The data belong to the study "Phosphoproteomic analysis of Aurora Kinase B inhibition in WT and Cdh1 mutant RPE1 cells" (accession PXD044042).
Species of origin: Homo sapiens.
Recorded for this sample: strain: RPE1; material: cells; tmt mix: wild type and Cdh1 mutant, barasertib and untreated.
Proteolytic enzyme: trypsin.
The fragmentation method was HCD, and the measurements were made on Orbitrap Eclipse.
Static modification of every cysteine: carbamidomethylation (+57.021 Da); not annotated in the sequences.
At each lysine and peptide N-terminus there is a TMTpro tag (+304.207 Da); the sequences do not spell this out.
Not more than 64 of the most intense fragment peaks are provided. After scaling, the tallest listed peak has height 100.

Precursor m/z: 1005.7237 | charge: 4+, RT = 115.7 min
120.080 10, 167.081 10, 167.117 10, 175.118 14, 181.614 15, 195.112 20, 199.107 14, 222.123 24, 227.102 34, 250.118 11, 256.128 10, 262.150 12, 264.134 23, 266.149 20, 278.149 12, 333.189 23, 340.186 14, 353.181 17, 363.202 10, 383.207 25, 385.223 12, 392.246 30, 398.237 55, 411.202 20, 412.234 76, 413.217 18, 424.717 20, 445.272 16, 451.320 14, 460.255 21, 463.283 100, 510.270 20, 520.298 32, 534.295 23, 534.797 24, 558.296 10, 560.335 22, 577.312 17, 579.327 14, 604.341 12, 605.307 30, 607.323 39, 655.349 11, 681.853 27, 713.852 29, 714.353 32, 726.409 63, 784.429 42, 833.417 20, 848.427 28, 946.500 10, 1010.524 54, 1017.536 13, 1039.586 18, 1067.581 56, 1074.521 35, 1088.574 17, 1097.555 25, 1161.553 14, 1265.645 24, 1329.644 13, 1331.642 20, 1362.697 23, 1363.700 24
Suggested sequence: SAPPS(+79.97)PPFPPPPAFPELAACT(+79.97)PPASPEPM(+15.99)SALASR (90%)
Chemical formula: C169[13C]7H270N40[15N]2O57P2S2; Monoisotopic mass: 4018.8612 Da; Precursor error: +1.1 ppm; Protein's organism: Homo sapiens; Residues the ladder does not order: P4-T21, P23-A24, P26-E27, P28-M29, S30-L32
Matched peaks: {"463.28": "b2", "726.41": "b5-98", "1067.58": "b8-98", "1010.52": "y10-64", "784.43": "y8-64", "607.32": "internal PPPPAF", "1074.52": "y10", "714.35": "y14^2 isotope", "392.25": "b1", "713.85": "y14^2", "848.43": "y8", "681.85": "y14-64^2", "1097.56": "y11-64", "1265.65": "y13-64", "1363.70": "y14-64 isotope", "1362.70": "y14-64", "333.19": "y3", "560.34": "b3", "460.26": "internal PPPPA", "510.27": "internal PPPAF", "424.72": "y8^2", "266.15": "internal APP", "413.22": "internal PPAF", "353.18": "internal PPAS", "445.27": "b2-18", "1161.55": "y11", "340.19": "internal PEL", "175.12": "y1", "1329.64": "y13", "604.34": "y6", "262.15": "y2", "120.08": "immonium F", "363.20": "internal PPPA", "256.13": "internal PAS"}